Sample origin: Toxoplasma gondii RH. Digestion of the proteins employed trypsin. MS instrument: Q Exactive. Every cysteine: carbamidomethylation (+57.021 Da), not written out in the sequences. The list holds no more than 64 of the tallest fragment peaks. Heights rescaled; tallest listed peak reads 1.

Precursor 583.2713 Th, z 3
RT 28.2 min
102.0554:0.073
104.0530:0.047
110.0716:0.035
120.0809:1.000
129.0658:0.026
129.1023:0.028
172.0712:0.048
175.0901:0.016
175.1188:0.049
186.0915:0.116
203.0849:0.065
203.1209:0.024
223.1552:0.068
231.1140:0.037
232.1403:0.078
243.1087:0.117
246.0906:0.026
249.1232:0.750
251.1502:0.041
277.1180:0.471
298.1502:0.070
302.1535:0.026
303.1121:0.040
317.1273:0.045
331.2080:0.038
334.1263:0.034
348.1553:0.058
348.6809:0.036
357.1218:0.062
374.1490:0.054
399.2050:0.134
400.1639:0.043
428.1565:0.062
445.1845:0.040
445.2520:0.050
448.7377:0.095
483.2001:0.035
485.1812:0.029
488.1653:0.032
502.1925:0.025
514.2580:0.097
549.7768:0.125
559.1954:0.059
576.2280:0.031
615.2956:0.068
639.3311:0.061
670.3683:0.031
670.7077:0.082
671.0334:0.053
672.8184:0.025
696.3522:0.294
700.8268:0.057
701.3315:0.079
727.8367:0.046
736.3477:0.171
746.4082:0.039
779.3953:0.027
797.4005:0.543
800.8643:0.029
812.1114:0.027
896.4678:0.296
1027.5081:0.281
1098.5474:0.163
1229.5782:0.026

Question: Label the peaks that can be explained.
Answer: y1 (175.12), y2 (232.14), y3 (331.21), y4 (445.25), y6 (639.33), y7 (696.35), y7++ (348.68), y8 (797.40), y8++ (399.21), y9 (896.47), y9++ (448.74), y10 (1027.51), y10++ (514.26), y11 (1098.55), y11++ (549.78), y12 (1229.58), y12++ (615.30), y14++ (700.83), y15++ (736.35), y16++ (800.86), b2 (277.12), b3 (348.16), y8-H2O (779.40), y15-NH3++ (727.84), b5-NH3 (502.19), a2 (249.12), AG internal (129.07), GN internal (172.07), MA-CO internal (175.09), MA internal (203.08), MV-CO internal (203.12), MV internal (231.11), AGN internal (243.11), NM internal (246.09), AMV internal (302.15), GNM internal (303.11), NMA internal (317.13), MAM internal (334.13), AGNM internal (374.15), imm(E) (102.06), imm(M) (104.05), imm(H) (110.07), imm(F) (120.08), y14++ isotope (701.33)

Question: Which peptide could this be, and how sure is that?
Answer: FEAGNMAMVTGGHNVGR (99%)

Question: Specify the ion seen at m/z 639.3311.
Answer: The signal at m/z 639.3311 corresponds to y6, namely the last 6 residues (GHNVGR), charge 1+.

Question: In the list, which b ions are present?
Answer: b2 and b3.

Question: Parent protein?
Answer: 40S ribosomal protein S4 (TgIb.0120c, A0ABF7PGW4), residues 175 to 191.